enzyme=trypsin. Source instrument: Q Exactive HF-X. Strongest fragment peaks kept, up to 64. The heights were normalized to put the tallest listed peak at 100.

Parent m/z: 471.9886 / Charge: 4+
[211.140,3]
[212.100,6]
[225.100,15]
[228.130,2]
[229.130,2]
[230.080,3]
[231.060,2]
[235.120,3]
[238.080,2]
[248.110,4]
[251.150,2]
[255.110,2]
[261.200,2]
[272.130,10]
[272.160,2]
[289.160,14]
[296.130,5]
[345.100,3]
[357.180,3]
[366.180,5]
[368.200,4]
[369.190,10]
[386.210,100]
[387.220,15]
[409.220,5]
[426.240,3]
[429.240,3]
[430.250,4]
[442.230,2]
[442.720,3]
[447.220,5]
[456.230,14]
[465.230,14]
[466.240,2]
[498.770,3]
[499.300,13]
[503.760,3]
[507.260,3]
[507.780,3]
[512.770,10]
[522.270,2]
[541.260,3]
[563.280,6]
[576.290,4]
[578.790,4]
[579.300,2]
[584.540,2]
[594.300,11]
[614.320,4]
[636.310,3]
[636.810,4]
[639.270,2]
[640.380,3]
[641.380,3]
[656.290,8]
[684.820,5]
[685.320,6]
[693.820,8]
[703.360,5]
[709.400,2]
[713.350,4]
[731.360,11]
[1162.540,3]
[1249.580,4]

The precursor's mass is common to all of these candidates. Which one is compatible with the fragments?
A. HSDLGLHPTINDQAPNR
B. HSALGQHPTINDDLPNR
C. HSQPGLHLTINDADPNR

B, that is, HSALGQHPTINDDLPNR. Matched b and y ions by option: 5 for A, 15 for B and 3 for C.

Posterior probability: 99%
Peak labels: 212.10 internal PN, 225.10 b2, 231.06 internal DD, 235.12 internal HP, 272.13 y2-NH3, 272.16 internal SAL, 289.16 y2, 296.13 b3, 345.10 internal NDD, 357.18 b7-H2O++, 366.18 b7++, 368.20 y3-H2O, 369.19 y3-NH3, 386.21 y3, 409.22 b4, 456.23 b9-H2O++, 465.23 b9++, 466.24 b5, 499.30 y4, 512.77 b10-H2O++, 541.26 internal PTIND, 576.29 b6-H2O, 578.79 b11++, 594.30 b6, 614.32 y5, 636.31 b12++, 636.81 b12++ 13C, 656.29 internal PTINDD, 684.82 b13-H2O++, 685.32 b13-NH3++, 693.82 b13++, 703.36 a7, 713.35 b7-H2O, 731.36 b7